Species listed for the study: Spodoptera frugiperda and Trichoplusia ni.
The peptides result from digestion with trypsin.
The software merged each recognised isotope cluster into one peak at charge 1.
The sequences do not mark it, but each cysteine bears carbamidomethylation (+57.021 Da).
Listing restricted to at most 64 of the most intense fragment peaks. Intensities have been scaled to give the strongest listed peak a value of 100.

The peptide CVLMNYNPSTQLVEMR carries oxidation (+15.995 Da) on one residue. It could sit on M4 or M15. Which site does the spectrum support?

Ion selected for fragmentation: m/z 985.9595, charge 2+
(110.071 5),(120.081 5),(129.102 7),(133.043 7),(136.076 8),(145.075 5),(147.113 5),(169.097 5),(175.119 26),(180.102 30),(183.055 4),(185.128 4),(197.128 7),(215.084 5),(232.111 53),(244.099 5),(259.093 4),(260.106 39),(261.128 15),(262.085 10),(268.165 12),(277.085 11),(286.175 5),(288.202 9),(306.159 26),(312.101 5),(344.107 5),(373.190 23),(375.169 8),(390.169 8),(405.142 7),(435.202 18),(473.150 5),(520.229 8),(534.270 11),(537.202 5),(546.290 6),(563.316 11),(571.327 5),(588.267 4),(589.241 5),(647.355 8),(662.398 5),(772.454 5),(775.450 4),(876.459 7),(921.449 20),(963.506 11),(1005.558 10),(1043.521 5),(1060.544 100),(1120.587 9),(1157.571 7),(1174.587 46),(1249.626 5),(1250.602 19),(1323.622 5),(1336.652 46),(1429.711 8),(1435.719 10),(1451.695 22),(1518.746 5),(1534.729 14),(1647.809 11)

With the modification on M4 there is a fit to y2 at 306.159, y9 at 1060.544 and y10 at 1174.587; with it on M15 there is not. M4 is the site: CVLM[Oxidation]NYNPSTQLVEMR.

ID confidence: very strong
Fragment assignments: 133.043 is a1; 136.076 is immonium Y; 175.119 is y1; 232.111 is a2; 260.106 is b2; 261.128 is internal-LM[Oxidation]; 262.085 is internal-M[Oxidation]N; 306.159 is y2; 373.190 is b3; 375.169 is internal-LM[Oxidation]N; 435.202 is y3; 520.229 is b4; 534.270 is y4; 647.355 is y5; 876.459 is y7; 1043.521 is y9-NH3; 1060.544 is y9; 1157.571 is y10-NH3; 1174.587 is y10; 1451.695 is y12; 1534.729 is y13-CH4SO; 1647.809 is y14-CH4SO